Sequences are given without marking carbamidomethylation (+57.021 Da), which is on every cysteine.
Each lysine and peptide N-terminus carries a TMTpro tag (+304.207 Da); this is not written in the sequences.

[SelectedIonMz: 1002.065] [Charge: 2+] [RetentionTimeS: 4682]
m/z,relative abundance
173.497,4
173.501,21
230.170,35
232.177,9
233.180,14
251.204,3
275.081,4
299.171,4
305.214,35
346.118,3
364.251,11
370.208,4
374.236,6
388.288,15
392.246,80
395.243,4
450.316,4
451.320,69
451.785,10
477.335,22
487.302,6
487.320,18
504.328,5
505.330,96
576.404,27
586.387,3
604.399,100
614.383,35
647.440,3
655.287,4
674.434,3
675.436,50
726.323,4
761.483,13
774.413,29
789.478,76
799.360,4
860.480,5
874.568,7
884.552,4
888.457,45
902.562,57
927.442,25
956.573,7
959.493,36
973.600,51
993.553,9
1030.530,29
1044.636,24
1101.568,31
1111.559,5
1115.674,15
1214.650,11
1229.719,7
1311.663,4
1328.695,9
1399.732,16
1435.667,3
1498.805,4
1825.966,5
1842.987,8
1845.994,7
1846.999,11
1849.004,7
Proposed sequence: SLVANLAAANCYK
P(correct): 99%
Mods: only the fixed ones | Formula: C76[13C]14H149N19[15N]4O25S | Theoretical neutral mass: 2002.1167 Da | From protein: Adenosine kinase (Adk, Q64640) | Residues: 149-161 | Organism: Rattus norvegicus | Order taken from the database: none
Explained peaks:
  451.320 y_1
  614.383 y_2
  774.413 y_3
  888.457 y_4
  959.493 y_5
  1030.530 y_6
  1101.568 y_7
  1214.650 y_8
  1328.695 y_9
  1399.732 y_10
  1498.805 y_11
  392.246 b_1
  505.330 b_2
  604.399 b_3
  675.436 b_4
  789.478 b_5
  902.562 b_6
  973.600 b_7
  1044.636 b_8
  1115.674 b_9
  1229.719 b_10
  1311.663 y_9-NH3
  487.320 b_2-H2O
  586.387 b_3-H2O
  884.552 b_6-H2O
  956.573 b_7-NH3
  364.251 a_1
  477.335 a_2
  576.404 a_3
  647.440 a_4
  761.483 a_5
  874.568 a_6
  993.553 precursor-NH3(2+)
  275.081 internal-NC
  299.171 internal-ANL
  346.118 internal-ANC
  370.208 internal-ANLA
  305.214 cleaved tag

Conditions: The sample was taken from Rattus norvegicus. The enzyme used for digestion was trypsin. MS2 spectra: HCD, acquired on Orbitrap Fusion.